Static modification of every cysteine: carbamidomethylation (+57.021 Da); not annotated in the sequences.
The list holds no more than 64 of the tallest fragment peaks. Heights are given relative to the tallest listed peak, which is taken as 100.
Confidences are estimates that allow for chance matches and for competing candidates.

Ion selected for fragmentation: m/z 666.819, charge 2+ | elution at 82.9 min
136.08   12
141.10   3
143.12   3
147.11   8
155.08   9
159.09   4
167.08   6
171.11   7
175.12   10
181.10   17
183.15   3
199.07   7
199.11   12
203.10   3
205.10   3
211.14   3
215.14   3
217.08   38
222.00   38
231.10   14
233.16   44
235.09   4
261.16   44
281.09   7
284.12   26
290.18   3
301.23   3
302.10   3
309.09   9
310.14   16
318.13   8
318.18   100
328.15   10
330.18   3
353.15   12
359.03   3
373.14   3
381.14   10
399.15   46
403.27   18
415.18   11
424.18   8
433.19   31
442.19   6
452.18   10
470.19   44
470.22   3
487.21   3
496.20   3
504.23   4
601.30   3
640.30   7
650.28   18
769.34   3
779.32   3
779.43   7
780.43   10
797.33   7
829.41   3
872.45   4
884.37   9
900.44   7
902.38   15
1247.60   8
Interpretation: IFGLPGEDAPTES [0.99]
Modifications: none; Elemental formula: C59H89N13O22; Cleavages seen: 6 of 12; From protein: Pre-mRNA-processing factor 19 (KK1_002823, A0A151SP13); Species: Cajanus cajan; Measured neutral mass: 1331.623 Da; Order not shown by the fragments: I1-F2, P5-D8, P10-T11, E12-S13
Peak labels:
143.12 int. GL-CO
155.08 int. PG
171.11 int. GL
181.10 int. PT-H2O
183.15 int. LP-CO
199.11 int. PT
203.10 int. TE-CO
205.10 int. FG
211.14 int. LP
217.08 y2-H2O
231.10 int. TE
233.16 a2
235.09 y2
261.16 b2
284.12 int. PGE
290.18 a3
302.10 int. GED
310.14 int. PTE-H2O
318.13 y3-H2O
318.18 b3
328.15 int. PTE
373.14 int. GEDA
399.15 int. PGED
415.18 y4-H2O
433.19 y4
470.19 int. PGEDA
504.23 y5
829.41 b8
872.45 a9
884.37 y9-H2O
900.44 b9
902.38 y9

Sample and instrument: This one is from Cajanus cajan. Sample conditions: material: leaf. Digest: trypsin. These spectra were measured on Q Exactive HF.